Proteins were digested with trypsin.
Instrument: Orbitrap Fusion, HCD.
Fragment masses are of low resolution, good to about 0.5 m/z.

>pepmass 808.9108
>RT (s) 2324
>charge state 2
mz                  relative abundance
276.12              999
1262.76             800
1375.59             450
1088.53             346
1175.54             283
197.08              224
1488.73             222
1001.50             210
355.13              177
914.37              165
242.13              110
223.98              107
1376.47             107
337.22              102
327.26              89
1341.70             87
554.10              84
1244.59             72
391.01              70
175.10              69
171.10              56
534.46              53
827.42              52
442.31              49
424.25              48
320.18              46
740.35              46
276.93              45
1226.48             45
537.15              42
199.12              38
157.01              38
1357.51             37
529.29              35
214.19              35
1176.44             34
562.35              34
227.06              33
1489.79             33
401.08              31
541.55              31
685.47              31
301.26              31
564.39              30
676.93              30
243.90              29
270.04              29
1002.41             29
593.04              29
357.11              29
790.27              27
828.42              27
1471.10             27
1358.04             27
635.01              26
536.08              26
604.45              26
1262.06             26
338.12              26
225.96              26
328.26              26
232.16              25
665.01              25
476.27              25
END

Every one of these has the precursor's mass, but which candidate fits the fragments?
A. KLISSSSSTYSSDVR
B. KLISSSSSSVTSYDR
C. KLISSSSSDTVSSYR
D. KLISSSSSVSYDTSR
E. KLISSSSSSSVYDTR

KLISSSSSSSVYDTR, listed as E.

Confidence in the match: near certain, 99%
Labelled peaks:
- 157.01: y1-18
- 175.10: y1
- 214.19: a2
- 242.13: b2
- 276.12: y2
- 327.26: a3
- 337.22: b3-18
- 355.13: b3
- 424.25: b4-18
- 442.31: b4
- 529.29: b5
- 537.15: y4-17
- 554.10: y4
- 685.47: b7-18
- 740.35: y6
- 827.42: y7
- 828.42: y7 isotope
- 914.37: y8
- 1001.50: y9
- 1002.41: y9 isotope
- 1088.53: y10
- 1175.54: y11
- 1176.44: y11 isotope
- 1226.48: b12
- 1244.59: y12-18
- 1262.76: y12
- 1341.70: b13
- 1375.59: y13
- 1376.47: y13 isotope
- 1488.73: y14
- 1489.79: y14 isotope